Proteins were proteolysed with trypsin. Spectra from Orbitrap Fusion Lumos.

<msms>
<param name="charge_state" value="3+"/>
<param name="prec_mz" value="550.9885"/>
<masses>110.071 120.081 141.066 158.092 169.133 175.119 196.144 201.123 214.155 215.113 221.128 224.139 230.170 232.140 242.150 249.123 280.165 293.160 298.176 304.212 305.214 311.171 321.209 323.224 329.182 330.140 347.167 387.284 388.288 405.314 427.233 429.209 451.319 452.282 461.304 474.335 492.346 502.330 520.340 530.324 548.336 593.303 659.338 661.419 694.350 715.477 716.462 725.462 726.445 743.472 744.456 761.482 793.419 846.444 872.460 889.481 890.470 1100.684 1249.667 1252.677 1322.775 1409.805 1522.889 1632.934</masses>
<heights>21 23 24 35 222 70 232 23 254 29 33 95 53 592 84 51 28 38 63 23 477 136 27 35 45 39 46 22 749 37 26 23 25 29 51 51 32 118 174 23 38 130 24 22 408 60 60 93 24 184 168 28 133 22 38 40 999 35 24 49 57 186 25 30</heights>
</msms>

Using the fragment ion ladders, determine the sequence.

The precursor's neutral mass is 1649.944 Da, given m/z 550.9885 and charge 3+.

From the C-terminus, the y series, with water plus one proton (19.018) as its origin:
y1 175.119: +156.101 = R
y2 232.140: +57.021 = G
y3 347.167: +115.027 = D
y5 593.303: +246.136 = a gap consistent with F + V
y6 694.350: +101.047 = T
y7 793.419: +99.069 = V
y8 890.470: +97.051 = P
y9 1322.775: +432.305 = K(+304.21)
y10 1409.805: +87.030 = S
y11 1522.889: +113.084 = L/I
From: last y ion; to: whole peptide (MH+); difference: 128.06 = Q

b ladder from the N-terminus, baseline proton = 1.007:
b2 242.150: +241.143 = a gap consistent with L/I + Q
b3 329.182: +87.032 = S
b4 761.482: +432.300 = K(+304.21)

Result: QLSK[TMTpro]PVT<246.136>DGR, incomplete where a mass is shown. I and L are not distinguished.

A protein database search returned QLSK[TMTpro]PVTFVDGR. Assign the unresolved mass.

The gap of 246.136 is FV, calculated 246.137.
The peptide's calculated mass is 1649.943 Da.

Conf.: 99%
Explained peaks: immonium F at 120.081, y1-17 at 158.092, y1 at 175.119, int. LS at 201.123, a2 at 214.155, y2-17 at 215.113, int. TF-28 at 221.128, b2-18 at 224.139, y2 at 232.140, b2 at 242.150, int. TF at 249.123, int. PVT-18 at 280.165, int. PVT at 298.176, cleaved tag at 305.214, b3-18 at 311.171, b3 at 329.182, y3-17 at 330.140, y3 at 347.167, y4-17 at 429.209, int. SK[TMTpro]-28 at 492.346, int. SK[TMTpro]-18 at 502.330, int. SK[TMTpro] at 520.340, y5 at 593.303, int. PVTFVD at 659.338, y6 at 694.350, int. SK[TMTpro]PV at 716.462, b4-18 at 743.472, b4-17 at 744.456, b4 at 761.482, y7 at 793.419, y8-18 at 872.460, y8 at 890.470, y9 at 1322.775, y10 at 1409.805, y11 at 1522.889